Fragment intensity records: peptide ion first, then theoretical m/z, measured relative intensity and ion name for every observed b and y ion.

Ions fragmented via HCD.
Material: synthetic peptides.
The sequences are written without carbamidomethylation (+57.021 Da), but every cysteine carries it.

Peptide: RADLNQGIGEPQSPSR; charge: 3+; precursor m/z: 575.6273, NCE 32
- 175.119;5.00 = y1
- 285.653;11.00 = b5++
- 336.177;37.01 = y6++
- 343.172;18.01 = b3
- 349.683;14.00 = b6++
- 359.204;12.00 = y3
- 378.193;23.00 = b7++
- 429.209;2.00 = y8++
- 446.236;20.00 = y4
- 456.257;13.00 = b4
- 570.299;24.00 = b5
- 574.294;10.00 = y5
- 576.294;8.00 = b11++
- 671.347;100.00 = y6
- 698.358;11.00 = b6
- 755.379;75.98 = b7
- 800.390;8.00 = y7
- 857.411;75.00 = y8
- 868.464;10.00 = b8
- 925.485;10.00 = b9
- 970.495;4.00 = y9
- 1027.517;12.00 = y10
- 1054.528;14.00 = b10

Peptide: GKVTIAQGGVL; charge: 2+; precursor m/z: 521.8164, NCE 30
- 132.102;100.00 = y1
- 186.124;27.00 = b2
- 231.170;25.00 = y2
- 285.192;11.00 = b3
- 285.684;1.00 = b6++
- 288.192;2.00 = y3
- 345.213;11.00 = y4
- 349.713;3.00 = b7++
- 378.224;7.00 = b8++
- 386.240;17.00 = b4
- 406.735;10.00 = b9++
- 456.269;3.00 = b10++
- 473.272;10.00 = y5
- 499.324;31.01 = b5
- 544.309;18.99 = y6
- 570.361;14.00 = b6
- 657.393;4.00 = y7
- 698.420;20.00 = b7
- 755.441;7.00 = b8
- 758.441;2.00 = y8
- 812.462;79.00 = b9
- 911.531;64.99 = b10

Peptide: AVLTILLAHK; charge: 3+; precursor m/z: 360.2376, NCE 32
- 147.113;14.00 = y1
- 171.113;54.00 = b2
- 234.650;2.00 = y4++
- 284.172;100.00 = y2
- 291.192;3.00 = y5++
- 347.734;4.00 = y6++
- 355.209;68.99 = y3
- 385.245;11.00 = b4
- 398.258;4.00 = y7++
- 454.800;2.00 = y8++
- 468.293;73.00 = y4
- 498.329;1.00 = b5
- 581.377;93.99 = y5
- 694.461;48.00 = y6
- 795.509;37.01 = y7
- 908.593;1.00 = y8

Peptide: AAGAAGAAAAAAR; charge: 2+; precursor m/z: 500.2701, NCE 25
- 143.081;11.00 = b2
- 175.119;3.00 = y1
- 200.103;29.00 = b3
- 246.156;3.00 = y2
- 271.140;45.00 = b4
- 317.193;7.00 = y3
- 342.177;29.00 = b5
- 365.204;5.00 = y9++
- 388.230;15.00 = y4
- 399.199;14.00 = b6
- 400.722;2.00 = y10++
- 429.233;7.00 = y11++
- 459.267;27.00 = y5
- 464.752;4.00 = y12++
- 470.236;15.00 = b7
- 530.305;45.00 = y6
- 541.273;8.00 = b8
- 601.342;21.00 = y7
- 612.310;4.00 = b9
- 658.363;100.00 = y8
- 683.347;2.00 = b10
- 729.400;66.99 = y9
- 800.437;5.00 = y10
- 857.459;16.00 = y11

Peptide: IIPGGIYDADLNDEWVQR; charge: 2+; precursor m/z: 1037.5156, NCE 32
- 175.119;15.00 = y1
- 227.175;9.00 = b2
- 303.178;18.01 = y2
- 402.246;18.01 = y3
- 438.271;7.00 = b5
- 551.355;2.00 = b6
- 588.325;24.00 = y4
- 717.368;37.01 = y5
- 762.342;1.00 = y12++
- 832.395;15.00 = y6
- 924.432;100.00 = y16++
- 946.438;38.99 = y7
- 980.974;2.00 = y17++
- 1059.522;52.98 = y8
- 1174.549;42.99 = y9
- 1245.586;58.01 = y10
- 1360.613;56.98 = y11
- 1523.676;77.98 = y12
- 1636.760;5.00 = y13
- 1693.782;6.00 = y14
- 1750.803;13.00 = y15
- 1847.856;18.01 = y16

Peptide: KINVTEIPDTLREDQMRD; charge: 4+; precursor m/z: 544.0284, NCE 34
- 134.045;8.00 = y1
- 242.186;1.00 = b2
- 356.229;3.00 = b3
- 455.298;6.00 = b4
- 459.214;42.99 = y11+++
- 475.211;1.00 = y7++
- 531.753;3.00 = y8++
- 549.245;8.00 = y4
- 556.345;3.00 = b5
- 582.277;33.01 = y9++
- 639.791;30.00 = y10++
- 664.272;1.00 = y5
- 685.388;30.00 = b6
- 688.317;100.00 = y11++
- 744.859;3.00 = y12++
- 793.315;1.00 = y6
- 798.472;4.00 = b7
- 809.380;2.00 = y13++

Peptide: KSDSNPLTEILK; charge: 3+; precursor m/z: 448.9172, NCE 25
- 147.113;7.00 = y1
- 260.197;8.00 = y2
- 266.622;3.00 = b5++
- 302.189;2.00 = y5++
- 315.148;15.00 = b6++
- 331.161;1.00 = b3
- 373.281;6.00 = y3
- 407.258;31.01 = y7++
- 418.193;5.00 = b4
- 422.214;3.00 = b8++
- 502.324;12.00 = y4
- 532.236;79.98 = b5
- 603.371;100.00 = y5
- 629.289;10.00 = b6
- 716.455;13.00 = y6
- 742.373;2.00 = b7
- 813.508;7.00 = y7

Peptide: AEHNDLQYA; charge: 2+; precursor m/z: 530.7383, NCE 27
- 201.087;2.00 = b2
- 253.118;62.01 = y2
- 284.112;1.00 = b5++
- 338.146;3.00 = b3
- 340.654;4.00 = b6++
- 381.177;2.00 = y3
- 404.683;18.99 = b7++
- 452.189;3.00 = b4
- 486.215;7.00 = b8++
- 567.216;14.00 = b5
- 680.300;34.01 = b6
- 808.358;100.00 = b7
- 971.422;5.00 = b8

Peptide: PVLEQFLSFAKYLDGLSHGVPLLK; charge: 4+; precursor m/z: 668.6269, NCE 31
- 147.113;62.79 = y1
- 187.144;9.30 = y3++
- 197.128;100.00 = b2
- 260.197;37.21 = y2
- 310.213;41.87 = b3
- 382.245;23.25 = y7++
- 425.761;18.60 = y8++
- 439.255;16.28 = b4
- 470.334;65.14 = y4
- 482.303;6.98 = y9++
- 510.814;34.89 = y10++
- 567.314;23.25 = b5
- 568.327;18.60 = y11++
- 615.680;9.30 = y17+++
- 624.869;9.30 = y12++
- 626.424;34.89 = y6
- 701.702;9.30 = b19+++
- 702.398;23.25 = y19+++
- 706.401;18.60 = y13++
- 712.385;16.28 = b12++
- 714.382;18.60 = b6
- 734.725;13.95 = b20+++
- 745.084;23.25 = y20+++
- 763.482;16.28 = y7
- 768.927;6.98 = b13++
- 770.448;13.95 = y14++
- 788.098;13.95 = y21+++
- 805.967;18.60 = y15++
- 825.793;62.79 = y22+++
- 850.515;23.25 = y8
- 879.501;16.28 = y16++
- 911.493;9.30 = b16++
- 914.498;11.63 = b8
- 923.017;41.87 = y17++
- 979.559;18.60 = y18++
- 1020.620;16.28 = y10
- 1053.093;32.57 = y19++
- 1101.583;9.30 = b20++
- 1135.647;9.30 = y11
- 1206.652;9.30 = b22++

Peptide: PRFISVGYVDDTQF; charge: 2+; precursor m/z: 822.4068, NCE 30
- 166.086;23.00 = y1
- 254.161;18.01 = b2
- 294.145;34.01 = y2
- 379.221;3.00 = b7++
- 395.193;13.00 = y3
- 401.230;8.00 = b3
- 460.753;16.00 = b8++
- 510.287;9.00 = b9++
- 514.314;47.00 = b4
- 567.801;20.00 = b10++
- 601.346;29.00 = b5
- 625.314;47.00 = b11++
- 675.838;36.01 = b12++
- 700.414;64.01 = b6
- 724.315;7.00 = y6
- 739.867;12.00 = b13++
- 757.436;48.00 = b7
- 920.499;100.00 = b8
- 944.400;3.00 = y8
- 1019.567;75.98 = b9
- 1130.500;3.00 = y10
- 1134.594;50.00 = b10
- 1249.621;79.98 = b11
- 1350.669;40.99 = b12
- 1478.727;6.00 = b13

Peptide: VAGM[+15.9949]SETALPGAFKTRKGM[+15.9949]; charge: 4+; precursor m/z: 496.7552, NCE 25
- 166.053;2.00 = y1
- 171.113;4.00 = b2
- 370.203;30.00 = y10+++
- 407.897;2.00 = y11+++
- 477.763;1.00 = y8++
- 506.274;6.00 = y9++
- 507.271;1.00 = y4
- 554.800;100.00 = y10++
- 591.244;1.00 = b6
- 605.303;1.00 = y17+++
- 611.342;8.00 = y11++
- 628.982;1.00 = y18+++
- 646.861;8.00 = y12++
- 692.292;2.00 = b7
- 697.385;9.00 = y13++
- 763.329;13.00 = b8
- 805.422;2.00 = y15++

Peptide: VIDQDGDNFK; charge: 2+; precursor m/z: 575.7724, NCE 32
- 147.113;4.00 = y1
- 213.160;27.00 = b2
- 294.181;6.00 = y2
- 328.187;6.00 = b3
- 408.224;15.00 = y3
- 412.183;1.00 = y7++
- 523.251;3.00 = y4
- 526.238;1.00 = y9++
- 580.273;25.00 = y5
- 695.299;25.00 = y6
- 823.358;15.00 = y7
- 938.385;100.00 = y8
- 1051.469;11.00 = y9

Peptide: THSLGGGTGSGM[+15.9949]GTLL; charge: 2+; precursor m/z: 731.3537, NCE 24
- 132.102;4.17 = y1
- 239.114;29.17 = b2
- 245.186;75.00 = y2
- 326.146;10.42 = b3
- 346.234;4.17 = y3
- 403.255;6.25 = y4
- 439.230;14.59 = b4
- 456.712;2.08 = b11++
- 496.251;10.42 = b5
- 530.230;20.84 = b12++
- 550.291;2.08 = y5
- 553.273;8.33 = b6
- 558.741;16.66 = b13++
- 607.312;12.50 = y6
- 609.264;100.00 = b14++
- 610.294;10.42 = b7
- 665.806;54.15 = b15++
- 694.344;4.17 = y7
- 711.342;18.75 = b8
- 751.365;8.33 = y8
- 768.363;10.42 = b9
- 852.413;2.08 = y9
- 855.396;14.59 = b10
- 912.417;10.42 = b11
- 966.456;2.08 = y11
- 1023.478;6.25 = y12
- 1059.452;20.84 = b12
- 1116.474;6.25 = b13
- 1217.521;35.42 = b14
- 1330.606;4.17 = b15